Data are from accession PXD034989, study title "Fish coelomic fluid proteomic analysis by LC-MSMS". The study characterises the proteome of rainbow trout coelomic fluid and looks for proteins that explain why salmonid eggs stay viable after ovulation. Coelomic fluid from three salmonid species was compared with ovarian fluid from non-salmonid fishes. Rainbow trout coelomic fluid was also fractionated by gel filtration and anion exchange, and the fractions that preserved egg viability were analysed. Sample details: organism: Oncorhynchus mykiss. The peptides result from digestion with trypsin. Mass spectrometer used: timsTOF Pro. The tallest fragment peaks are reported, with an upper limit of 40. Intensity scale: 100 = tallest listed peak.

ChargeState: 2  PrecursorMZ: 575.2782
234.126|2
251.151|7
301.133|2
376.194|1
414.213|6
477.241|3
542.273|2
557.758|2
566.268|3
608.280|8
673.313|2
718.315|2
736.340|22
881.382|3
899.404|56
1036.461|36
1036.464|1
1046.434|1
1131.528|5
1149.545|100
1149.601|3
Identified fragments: {"p": 1149.545, "y8": 899.404, "y7": 736.340, "y6": 608.280, "b2": 251.151, "b3": 414.213, "y5": 477.241, "p-H2O 2+": 566.268, "b4": 542.273, "b5": 673.313, "y9": 1036.464, "y4": 376.194}
Top hit: IHYQMTSGGR
Match probability: 0.99
Alternative assignments: none in contention
PTMs: none | Formula: C48H76N16O15S | Mass error: +1.9 ppm